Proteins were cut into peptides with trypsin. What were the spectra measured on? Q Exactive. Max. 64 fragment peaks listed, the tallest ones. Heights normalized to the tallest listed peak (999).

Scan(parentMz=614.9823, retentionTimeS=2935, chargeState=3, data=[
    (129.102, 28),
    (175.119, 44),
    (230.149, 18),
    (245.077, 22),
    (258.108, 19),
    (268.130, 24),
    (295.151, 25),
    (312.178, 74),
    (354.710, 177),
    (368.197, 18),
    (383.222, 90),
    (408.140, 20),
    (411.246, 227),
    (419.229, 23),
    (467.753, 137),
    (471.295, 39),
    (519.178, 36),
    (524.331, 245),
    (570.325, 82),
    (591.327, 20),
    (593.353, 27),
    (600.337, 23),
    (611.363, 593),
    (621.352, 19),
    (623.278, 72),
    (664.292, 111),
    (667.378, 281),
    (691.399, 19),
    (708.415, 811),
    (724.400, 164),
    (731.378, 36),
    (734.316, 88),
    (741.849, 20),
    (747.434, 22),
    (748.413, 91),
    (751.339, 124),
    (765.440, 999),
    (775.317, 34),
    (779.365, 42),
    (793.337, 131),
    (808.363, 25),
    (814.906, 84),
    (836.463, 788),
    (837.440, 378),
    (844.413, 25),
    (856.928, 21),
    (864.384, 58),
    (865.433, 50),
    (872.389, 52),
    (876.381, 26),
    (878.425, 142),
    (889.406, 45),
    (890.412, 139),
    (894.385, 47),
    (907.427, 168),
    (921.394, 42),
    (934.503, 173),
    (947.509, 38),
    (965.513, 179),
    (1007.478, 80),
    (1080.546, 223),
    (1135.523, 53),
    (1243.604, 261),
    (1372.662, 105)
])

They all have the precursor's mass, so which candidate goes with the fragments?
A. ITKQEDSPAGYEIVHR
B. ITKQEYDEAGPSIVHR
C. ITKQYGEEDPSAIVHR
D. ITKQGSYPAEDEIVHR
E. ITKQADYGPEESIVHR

B = ITKQEYDEAGPSIVHR. b and y ions matched in the spectrum: 10 for A, 21 for B, 8 for C, 8 for D and 9 for E.

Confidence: 0.99
Marked peaks: 175.119 is y1, 230.149 is internal TK, 245.077 is internal DE, 258.108 is internal QE, 295.151 is y2-NH3, 312.178 is y2, 354.710 is y6(2+), 383.222 is y7(2+), 408.140 is internal EYD, 411.246 is y3, 471.295 is b4, 524.331 is y4, 593.353 is y5-H2O, 600.337 is b5, 611.363 is y5, 691.399 is y6-NH3, 708.415 is y6, 741.849 is y13-H2O(2+), 747.434 is y7-H2O, 748.413 is y7-NH3, 765.440 is y7, 814.906 is y14(2+), 836.463 is y8, 856.928 is y15-NH3(2+), 865.433 is y15(2+), 878.425 is b7, 947.509 is y9-H2O, 965.513 is y9, 1007.478 is b8, 1080.546 is y10, 1135.523 is b10, 1243.604 is y11, 1372.662 is y12